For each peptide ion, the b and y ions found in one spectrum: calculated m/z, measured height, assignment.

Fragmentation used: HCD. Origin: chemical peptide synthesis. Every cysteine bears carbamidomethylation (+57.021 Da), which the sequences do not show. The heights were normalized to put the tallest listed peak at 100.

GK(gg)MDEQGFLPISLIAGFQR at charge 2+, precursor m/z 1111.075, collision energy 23
BEGIN PEAKS
175.119: 5 y1
300.167: 4 b2
303.178: 7 y2
431.207: 5 b3
450.246: 2 y3
507.267: 18 y4
546.234: 8 b4
578.305: 21 y5
675.277: 9 b5
691.389: 11 y6
803.335: 18 b6
804.473: 4 y7
860.357: 6 b7
891.505: 18 y8
961.496: 3 y17^2
1007.425: 22 b8
1082.565: 3 y18^2
1101.641: 100 y10
1120.509: 81 b9
1214.726: 23 y11
1330.646: 9 b11
1361.794: 5 y12
1417.678: 3 b12
1418.815: 16 y13
1530.762: 5 b13
1546.874: 7 y14
1643.846: 8 b14
1675.917: 4 y15
1714.883: 5 b15
END PEAKS

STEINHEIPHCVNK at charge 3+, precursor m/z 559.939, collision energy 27
BEGIN PEAKS
147.113: 15 y1
189.087: 32 b2
261.156: 10 y2
318.130: 19 b3
329.160: 7 y5^2
360.224: 4 y3
377.687: 40 y6^2
406.183: 6 b7^2
431.214: 7 b4
434.229: 9 y7^2
498.750: 4 y8^2
520.255: 12 y4
567.280: 31 y9^2
579.781: 5 b10^2
624.301: 49 y10^2
657.314: 15 y5
659.796: 9 b11^2
680.843: 51 y11^2
682.315: 7 b6
709.330: 4 b12^2
745.364: 100 y12^2
754.366: 60 y6
766.352: 12 b13^2
795.888: 19 y13^2
811.358: 11 b7
867.451: 10 y7
924.442: 19 b8
996.493: 6 y8
END PEAKS

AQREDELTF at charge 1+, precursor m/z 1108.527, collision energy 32
BEGIN PEAKS
356.204: 14 b3
485.247: 12 b4
600.274: 100 b5
729.316: 38 b6
842.400: 11 b7
909.431: 14 y7
943.448: 15 b8
END PEAKS

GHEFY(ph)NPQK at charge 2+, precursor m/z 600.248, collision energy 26
BEGIN PEAKS
147.113: 14 y1
195.088: 100 b2
275.171: 2 y2
324.130: 42 b3
372.224: 24 y3
414.639: 1 b6^2
463.166: 5 b7^2
471.199: 8 b4
486.267: 7 y4
527.195: 1 b8^2
571.737: 23 y8^2
714.228: 7 b5
729.297: 16 y5
828.271: 29 b6
876.365: 47 y6
925.324: 2 b7
1005.408: 41 y7
1053.383: 15 b8
END PEAKS